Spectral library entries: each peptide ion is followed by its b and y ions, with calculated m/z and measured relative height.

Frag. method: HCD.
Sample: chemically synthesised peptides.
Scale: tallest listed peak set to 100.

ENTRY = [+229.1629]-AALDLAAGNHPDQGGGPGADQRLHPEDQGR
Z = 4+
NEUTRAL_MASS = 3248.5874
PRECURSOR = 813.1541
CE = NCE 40
         m/z    INTENSITY   annotation
--------------------------------------
      175.12        18.01           y1
      232.14         5.00           y2
      301.21        15.00           b1
      351.16         1.00         y6²⁺
      360.20        96.00           y3
      372.24        20.00           b2
      419.69         2.00         y7²⁺
      475.23        14.00           y4
      476.24         2.00         y8²⁺
      485.33        15.00           b3
      554.29         2.00         y9²⁺
      582.32         9.00        b10²⁺
      600.36       100.00           b4
      604.27         2.00           y5
      618.32        81.98        y10²⁺
      630.85         1.00        b11²⁺
      675.83         2.00        y11²⁺
      688.36         9.00        b12²⁺
      696.33         2.00        y20³⁺
      701.32        49.00           y6
      711.35         1.00        y12²⁺
      713.44        52.00           b5
      739.86         2.00        y13²⁺
      752.39         2.00        b13²⁺
      780.90         3.00        b14²⁺
      784.48        50.98           b6
      788.38         8.00        y14²⁺
      809.41         4.00        b15²⁺
      816.90         4.00        y15²⁺
      822.71         1.00        y24³⁺
      837.92         4.00        b16²⁺
      838.38        18.01           y7
      845.41         8.00        y16²⁺
      846.39         2.00        y25³⁺
      850.43         1.00        b24³⁺
      855.51        26.00           b7
      873.92        18.01        y17²⁺
      884.09         1.00        y26³⁺
      912.54        29.00           b8
      914.96         1.00        b18²⁺
      937.95        26.00        y18²⁺
      951.46        13.00           y8
      995.46        12.00        y19²⁺
     1007.99         3.00        b20²⁺
     1026.58        54.98           b9
     1043.99        42.99        y20²⁺
     1112.52         2.00        y21²⁺
     1163.64         6.00          b10
     1198.05         1.00        y23²⁺
     1233.57         2.00        y24²⁺
     1235.62         8.00          y10
     1269.08         1.00        y25²⁺

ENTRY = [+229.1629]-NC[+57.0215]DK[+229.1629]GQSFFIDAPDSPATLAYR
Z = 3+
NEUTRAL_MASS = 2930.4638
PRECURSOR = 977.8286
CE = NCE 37
         m/z    INTENSITY   annotation
--------------------------------------
      175.12        24.00           y1
      338.18         4.00           y2
      344.21         9.00           b1
      409.22         8.00           y3
      488.77         6.00         b4²⁺
      504.24         3.00           b2
      517.28         6.00         b5²⁺
      522.30         5.00           y4
      581.30        28.00        y11²⁺
      619.27        34.01           b3
      623.35         5.00           y5
      624.82        41.99         b7²⁺
      694.39         3.00           y6
      698.36        60.01         b8²⁺
      771.89        56.98         b9²⁺
      791.44        27.00           y7
      828.43        20.00        b10²⁺
      878.47        99.02           y8
      885.95       100.00        b11²⁺
      921.47        29.00        b12²⁺
      969.99         3.00        b13²⁺
      993.50        15.00           y9
     1027.51        11.00        b14²⁺
     1033.55         3.00           b5
     1071.02         6.00        b15²⁺
     1090.55        58.98          y10
     1157.11         6.00        y19²⁺
     1161.61        62.99           b6
     1248.64         3.00           b7
     1276.62        29.00          y12
     1389.70        15.00          y13
     1395.71         5.00           b8
     1536.77         7.00          y14
     1770.89         5.00          b11

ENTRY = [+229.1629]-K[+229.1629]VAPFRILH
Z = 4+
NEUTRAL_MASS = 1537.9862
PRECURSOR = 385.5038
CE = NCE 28
         m/z    INTENSITY   annotation
--------------------------------------
      156.08        54.00           y1
      269.16         5.00           y2
      294.22         5.00         b1²⁺
      343.75        10.00         b2²⁺
      379.27        56.98         b3²⁺
      382.24         4.00           y3
      386.59        62.99         b6³⁺
      391.74         9.00         y6²⁺
      424.28        35.01         b7³⁺
      427.26         3.00         y7²⁺
      427.80         1.00         b4²⁺
      461.98       100.00         b8³⁺
      476.79         1.00         y8²⁺
      501.33        10.00         b5²⁺
      538.35         2.00           y4
      635.92         2.00         b7²⁺
      685.41         4.00           y5
      782.47        18.01           y6
      853.50         3.00           y7

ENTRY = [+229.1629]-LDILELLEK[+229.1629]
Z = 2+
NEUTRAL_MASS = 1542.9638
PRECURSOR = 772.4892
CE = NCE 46
         m/z    INTENSITY   annotation
--------------------------------------
      343.25        16.00           b1
      376.28        21.00           y1
      458.28       100.00           b2
      487.31         2.00         y6²⁺
      505.32        10.00           y2
      571.37        22.00           b3
      618.40         6.00           y3
      684.45        14.00           b4
      731.49         4.00           y4
      813.49        20.00           b5
      860.53         2.00           y5
      926.58         5.00           b6
      973.61         1.00           y6

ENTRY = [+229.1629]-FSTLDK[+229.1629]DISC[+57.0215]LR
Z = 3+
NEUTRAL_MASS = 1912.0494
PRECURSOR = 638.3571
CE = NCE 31
         m/z    INTENSITY   annotation
--------------------------------------
      175.12        21.00           y1
      288.20         3.00           y2
      377.24        10.00           b1
      448.23         2.00           y3
      464.27         4.00           b2
      535.27         3.00           y4
      560.82        85.99         y7²⁺
      565.32         6.00           b3
      575.85         7.00         b6²⁺
      618.33         6.00         y8²⁺
      633.36       100.00         b7²⁺
      648.35        46.00           y5
      674.88         3.00         y9²⁺
      678.40         4.00           b4
      689.90        15.00         b8²⁺
      725.40         7.00        y10²⁺
      733.42        18.01         b9²⁺
      763.38         4.00           y6
      768.92        25.00        y11²⁺
      793.43        45.00           b5
      813.43        24.00        b10²⁺
      869.98        26.00        b11²⁺
     1120.63         2.00           y7

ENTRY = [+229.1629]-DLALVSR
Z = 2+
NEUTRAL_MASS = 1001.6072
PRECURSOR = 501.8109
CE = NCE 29
         m/z    INTENSITY   annotation
--------------------------------------
      175.12        75.98           y1
      262.15         9.00           y2
      345.20        47.00           b1
      361.22         5.00           y3
      458.28        17.00           b2
      474.30         7.00           y4
      529.32        48.00           b3
      545.34        20.00           y5
      642.40       100.00           b4
      658.42        52.98           y6
      741.47        68.99           b5
      828.50        38.99           b6

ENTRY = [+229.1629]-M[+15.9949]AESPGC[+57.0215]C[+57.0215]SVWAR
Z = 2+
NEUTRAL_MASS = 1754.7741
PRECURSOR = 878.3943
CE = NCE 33
         m/z    INTENSITY   annotation
--------------------------------------
      175.12       100.00           y1
      246.16        23.00           y2
      377.21        49.00           b1
      432.24        22.00           y3
      448.24        17.00           b2
      531.30        15.00           y4
      546.74         4.00         y9²⁺
      577.29        43.99           b3
      618.34        17.00           y5
      664.32        46.00           b4
      778.37        16.00           y6
      818.39        15.00           b6
      938.40         5.00           y7
      995.42         9.00           y8
     1092.47        74.02           y9
     1179.50        52.00          y10
     1225.48         5.00           b9
     1308.55        16.00          y11
     1379.58        36.01          y12

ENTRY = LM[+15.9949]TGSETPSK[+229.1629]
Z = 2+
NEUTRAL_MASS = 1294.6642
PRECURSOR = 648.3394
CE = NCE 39
         m/z    INTENSITY   annotation
--------------------------------------
      261.13        18.01           b2
      362.17         4.00           b3
      376.28        18.99           y1
      419.20         1.00           b4
      463.31        10.00           y2
      560.36       100.00           y3
      661.41        25.00           y4
      790.45         7.00           y5
      877.48         5.00           y6
      934.50         7.00           y7
     1035.55        12.00           y8

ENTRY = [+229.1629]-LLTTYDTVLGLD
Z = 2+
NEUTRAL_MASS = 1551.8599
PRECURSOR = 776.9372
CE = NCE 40
         m/z    INTENSITY   annotation
--------------------------------------
      134.04         7.00           y1
      247.13        18.99           y2
      343.25        64.99           b1
      456.34        66.02           b2
      557.39        43.99           b3
      658.43        75.98           b4
      821.50        24.00           b5
      936.52       100.00           b6
     1037.57        66.99           b7
     1136.64        15.00           b8

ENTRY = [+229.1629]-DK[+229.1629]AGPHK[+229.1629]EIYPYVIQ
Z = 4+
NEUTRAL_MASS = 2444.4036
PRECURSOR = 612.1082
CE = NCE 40
         m/z    INTENSITY   annotation
--------------------------------------
      147.08        75.00           y1
      260.16        27.00           y2
      345.20         7.00           b1
      351.73         3.00         b2²⁺
      355.55         5.00         b6³⁺
      387.25         4.00         b3²⁺
      415.76        16.00         b4²⁺
      464.29         5.00         b5²⁺
      474.63        14.00         b7³⁺
      517.65       100.00         b8³⁺
      532.82         5.00         b6²⁺
      555.34        79.98         b9³⁺
      609.70        98.00        b10³⁺
      642.05        27.00        b11³⁺
      696.40        18.99        b12³⁺
      702.46         2.00           b2
      711.45         4.00         b7²⁺
      773.49         2.00           b3
      775.97        16.00         b8²⁺
      830.51         3.00           b4
      832.51        13.00         b9²⁺
      836.97         3.00        y12²⁺
      914.04        12.00        b10²⁺
      962.57         2.00        b11²⁺
     1044.10         2.00        b12²⁺

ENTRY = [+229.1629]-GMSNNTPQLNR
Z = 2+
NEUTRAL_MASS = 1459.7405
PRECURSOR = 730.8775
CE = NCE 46
         m/z    INTENSITY   annotation
--------------------------------------
      175.12        99.02           y1
      287.19        79.00           b1
      289.16        18.99           y2
      402.25        17.00           y3
      418.23        64.99           b2
      505.26        39.99           b3
      530.30         5.00           y4
      619.31        97.02           b4
      627.36        52.98           y5
      728.40         9.00           y6
      733.35       100.00           b5
      834.40        33.01           b6
      842.45         8.00           y7
      931.45         3.00           b7
      956.49         5.00           y8
     1043.52         7.00           y9
     1059.51         5.00           b8
     1174.56         2.00          y10

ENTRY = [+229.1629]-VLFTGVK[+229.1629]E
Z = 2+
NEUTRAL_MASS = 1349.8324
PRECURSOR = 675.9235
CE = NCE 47
         m/z    INTENSITY   annotation
--------------------------------------
      329.24       100.00           b1
      442.32        52.00           b2
      505.32        24.00           y2
      589.39        20.00           b3
      604.39         5.00           y3
      661.41        13.00           y4
      690.44         8.00           b4
      747.46        13.00           b5
      762.46        10.00           y5
      846.53         4.00           b6
      909.52         5.00           y6
     1022.61         3.00           y7

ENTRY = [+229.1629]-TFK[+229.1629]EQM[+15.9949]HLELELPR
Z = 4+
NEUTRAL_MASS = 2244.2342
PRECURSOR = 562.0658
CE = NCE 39
         m/z    INTENSITY   annotation
--------------------------------------
      175.12        13.00           y1
      272.17        14.00           y2
      331.22         4.00           b1
      385.26        22.00           y3
      418.28        17.00         b3²⁺
      459.58         9.00         b7³⁺
      478.29         2.00           b2
      482.80        37.01         b4²⁺
      497.28         2.00         b8³⁺
      503.79         5.00         y8²⁺
      514.30        20.00           y4
      540.29         7.00         b9³⁺
      546.83       100.00         b5²⁺
      620.34        32.01         b6²⁺
      627.38        39.99           y5
      688.87         8.00         b7²⁺
      691.05         1.00        b13³⁺
      756.43        47.00           y6
      869.51        18.01           y7
     1006.57         3.00           y8